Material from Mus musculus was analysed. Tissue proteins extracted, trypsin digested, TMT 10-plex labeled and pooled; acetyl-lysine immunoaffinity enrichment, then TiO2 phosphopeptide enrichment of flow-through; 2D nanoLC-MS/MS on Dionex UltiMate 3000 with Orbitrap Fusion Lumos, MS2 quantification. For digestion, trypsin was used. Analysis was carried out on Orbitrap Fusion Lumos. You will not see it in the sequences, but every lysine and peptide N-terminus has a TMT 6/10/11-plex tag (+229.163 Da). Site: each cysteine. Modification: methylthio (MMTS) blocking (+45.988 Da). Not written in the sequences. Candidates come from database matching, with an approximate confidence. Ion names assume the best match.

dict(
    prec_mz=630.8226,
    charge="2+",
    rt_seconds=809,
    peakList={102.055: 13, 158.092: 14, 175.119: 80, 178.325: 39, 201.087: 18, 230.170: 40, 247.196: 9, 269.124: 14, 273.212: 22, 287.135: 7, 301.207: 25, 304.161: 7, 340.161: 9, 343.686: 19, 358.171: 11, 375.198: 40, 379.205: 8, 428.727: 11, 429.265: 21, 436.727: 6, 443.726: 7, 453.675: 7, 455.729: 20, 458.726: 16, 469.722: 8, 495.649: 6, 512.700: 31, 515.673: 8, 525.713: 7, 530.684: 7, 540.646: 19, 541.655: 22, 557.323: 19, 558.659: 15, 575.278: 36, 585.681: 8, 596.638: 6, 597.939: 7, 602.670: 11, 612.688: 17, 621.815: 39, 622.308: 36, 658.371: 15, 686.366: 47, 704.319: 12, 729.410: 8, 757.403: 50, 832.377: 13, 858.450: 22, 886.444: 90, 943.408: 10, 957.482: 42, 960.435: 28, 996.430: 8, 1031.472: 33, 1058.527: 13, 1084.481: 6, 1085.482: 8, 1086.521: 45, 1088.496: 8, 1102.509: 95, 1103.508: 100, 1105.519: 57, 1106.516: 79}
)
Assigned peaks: Imm-E = 102.055 | y1-NH3 = 158.092 | y1 = 175.119 | int. Q(+0.98)A = 201.087 | tag ion = 230.170 | a1 = 273.212 | y2-NH3 = 287.135 | b1 = 301.207 | y2 = 304.161 | y3-NH3 = 358.171 | y3 = 375.198 | b2 = 429.265 | b3 = 557.323 | y5 = 575.278 | prec-H2O++ = 621.815 | prec-NH3++ = 622.308 | a4 = 658.371 | b4 = 686.366 | y6 = 704.319 | a5 = 729.410 | b5 = 757.403 | y7 = 832.377 | a6 = 858.450 | b6 = 886.444 | y8-NH3 = 943.408 | b7 = 957.482 | y8 = 960.435 | a8 = 1058.527 | b8 = 1086.521
Putative IDs: {"AQQQ(+0.98)AEAER": "almost certain"}
Modified residues: deamidation on Q4 | Formula: C48[13C]4H86N15[15N]O20 | Theoretical neutral mass: 1259.6309 Da | Explained intensity: 53% | Cleavages seen: 8 of 8 | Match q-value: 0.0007 | Source protein: Plectin (Plec, Q9QXS1) | Location: 1759-1767 | Organism: Mus musculus | Precursor neutral mass: 1259.631 Da | Residues whose order the peaks leave open: none